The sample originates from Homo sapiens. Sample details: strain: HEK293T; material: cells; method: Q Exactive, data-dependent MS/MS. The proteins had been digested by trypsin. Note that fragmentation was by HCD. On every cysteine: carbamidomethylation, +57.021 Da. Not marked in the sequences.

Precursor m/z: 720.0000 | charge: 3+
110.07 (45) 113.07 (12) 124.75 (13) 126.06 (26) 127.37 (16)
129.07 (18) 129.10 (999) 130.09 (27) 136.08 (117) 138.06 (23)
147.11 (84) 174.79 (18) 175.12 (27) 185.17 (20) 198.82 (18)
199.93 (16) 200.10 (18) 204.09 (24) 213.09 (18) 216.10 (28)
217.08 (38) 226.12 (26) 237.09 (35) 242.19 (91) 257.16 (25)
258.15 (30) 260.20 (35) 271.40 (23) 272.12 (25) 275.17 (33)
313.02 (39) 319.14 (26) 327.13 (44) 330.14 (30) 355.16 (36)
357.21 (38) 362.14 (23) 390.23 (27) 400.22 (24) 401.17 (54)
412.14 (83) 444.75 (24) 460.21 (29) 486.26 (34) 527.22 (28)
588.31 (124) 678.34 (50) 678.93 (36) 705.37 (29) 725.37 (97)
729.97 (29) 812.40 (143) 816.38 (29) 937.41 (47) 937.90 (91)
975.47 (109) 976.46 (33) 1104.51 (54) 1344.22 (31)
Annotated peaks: 110.07 (imm(H)) | 129.10 (a(1)) | 130.09 (y(1)-NH3) | 136.08 (imm(Y)) | 147.11 (y(1)) | 200.10 (int. AQ) | 213.09 (int. PD) | 257.16 (y(2)-H2O) | 258.15 (y(2)-NH3) | 275.17 (y(2)) | 327.13 (int. PDN) | 400.22 (b(3)) | 588.31 (y(5)) | 725.37 (y(6)) | 812.40 (y(7)) | 937.41 (y(16)²⁺) | 975.47 (y(8)) | 1104.51 (y(9))
Interpretation: (carb)-IKDEPDNAQEYSHGQQQK, probability 0.99
Calculated mass: 2156.9723 Da
Mass error: +2.7 ppm
Backbone bonds with an ion: 9 of 17
Protein: Zinc finger MYM-type protein 4 (ZMYM4, Q5VZL5)
Protein positions: 272-289
Taxon: Homo sapiens